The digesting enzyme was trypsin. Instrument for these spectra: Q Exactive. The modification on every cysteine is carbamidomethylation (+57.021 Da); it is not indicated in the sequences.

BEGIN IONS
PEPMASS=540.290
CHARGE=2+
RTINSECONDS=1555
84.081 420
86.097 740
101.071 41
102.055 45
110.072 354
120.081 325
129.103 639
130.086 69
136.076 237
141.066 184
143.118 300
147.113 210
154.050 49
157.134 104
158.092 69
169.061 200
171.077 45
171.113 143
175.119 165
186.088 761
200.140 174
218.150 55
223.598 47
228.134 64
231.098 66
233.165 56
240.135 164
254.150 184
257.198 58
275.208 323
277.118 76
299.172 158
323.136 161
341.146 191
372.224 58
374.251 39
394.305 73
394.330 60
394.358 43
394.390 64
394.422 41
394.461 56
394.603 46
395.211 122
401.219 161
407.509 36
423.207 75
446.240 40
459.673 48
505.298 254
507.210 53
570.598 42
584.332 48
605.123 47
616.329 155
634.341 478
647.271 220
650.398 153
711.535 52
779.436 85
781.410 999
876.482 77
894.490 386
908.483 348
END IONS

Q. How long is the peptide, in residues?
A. 9 residues in total.

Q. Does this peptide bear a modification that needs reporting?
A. Modifications to report: none.

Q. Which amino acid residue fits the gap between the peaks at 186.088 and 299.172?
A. Gap: 113.084 | Match: leucine or isoleucine (L/I) | Residue mass: 113.084

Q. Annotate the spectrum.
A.
84.081	immonium K-NH3
86.097	immonium L/I
102.055	immonium E
120.081	immonium F
129.103	y1-H2O
130.086	y1-NH3
147.113	y1
158.092	a2
169.061	b2-NH3
186.088	b2
200.140	int. NL-CO
228.134	int. NL
231.098	int. ET
257.198	y2-H2O
275.208	y2
277.118	int. FE
299.172	b3
446.240	b4
505.298	y4
507.210	int. FETE
616.329	y5-H2O
634.341	y5
781.410	y6
876.482	y7-H2O
894.490	y7

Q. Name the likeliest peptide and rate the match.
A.
1. ANLFETEKK - 99%
Further peaks fit a co-eluting peptide: AVEEYIAKR (2+), giving b2 171.113, y1 175.119, y3 374.251, y5 650.398, y6 779.436, y7 908.483